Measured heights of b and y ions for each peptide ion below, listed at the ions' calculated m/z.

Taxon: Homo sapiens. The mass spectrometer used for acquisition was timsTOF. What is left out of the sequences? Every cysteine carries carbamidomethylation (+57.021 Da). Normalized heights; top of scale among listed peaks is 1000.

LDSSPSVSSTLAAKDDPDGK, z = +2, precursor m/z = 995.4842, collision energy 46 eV
416.214 = 706 <y4+>;
646.268 = 500 <y6+>;
774.363 = 1000 <y7+>;
845.400 = 255 <y8+>;
1304.633 = 510 <y13+>;
1574.754 = 255 <b16+>

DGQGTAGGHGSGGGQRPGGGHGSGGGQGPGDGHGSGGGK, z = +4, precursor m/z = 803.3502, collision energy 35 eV
301.114 = 449 <b3+>;
405.209 = 283 <y5+>;
463.210 = 717 <y11++>;
656.311 = 268 <y8+>;
690.804 = 529 <b16++>;
781.322 = 688 <b9+>;
893.392 = 1000 <b21++>;
915.897 = 152 <y23++>;
925.412 = 138 <y11+>;
982.397 = 507 <b12+>;
982.434 = 377 <y12+>;
1114.980 = 543 <b27++>;
1215.536 = 442 <y30++>;
1425.610 = 442 <y18+>

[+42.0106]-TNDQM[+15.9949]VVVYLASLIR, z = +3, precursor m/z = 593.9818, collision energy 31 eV
288.203 = 484 <y2+>;
401.287 = 383 <y3+>;
488.319 = 500 <y4+>;
559.356 = 1000 <y5+>;
672.440 = 891 <y6+>;
835.504 = 758 <y7+>;
934.572 = 391 <y8+>

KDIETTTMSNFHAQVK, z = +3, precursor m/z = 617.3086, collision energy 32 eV
357.213 = 577 <b3+>;
465.743 = 977 <y8++>;
486.256 = 377 <b4+>;
632.311 = 600 <y11++>;
682.835 = 1000 <y12++>;
688.351 = 208 <b6+>;
747.356 = 261 <y13++>;
789.399 = 277 <b7+>;
802.872 = 477 <b14++>;
861.412 = 762 <y15++>;
920.439 = 546 <b8+>;
930.479 = 654 <y8+>;
1061.520 = 369 <y9+>

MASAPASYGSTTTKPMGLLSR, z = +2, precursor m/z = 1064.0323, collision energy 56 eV
203.085 = 602 <b2+>;
290.117 = 761 <b3+>;
361.154 = 1000 <b4+>;
458.207 = 672 <b5+>;
545.341 = 655 <y5+>;
616.276 = 381 <b7+>;
676.381 = 841 <y6+>;
773.434 = 381 <y7+>;
779.339 = 398 <b8+>;
836.361 = 575 <b9+>;
901.529 = 416 <y8+>;
1002.576 = 682 <y9+>;
1103.624 = 203 <y10+>;
1125.488 = 664 <b12+>;
1348.725 = 628 <y13+>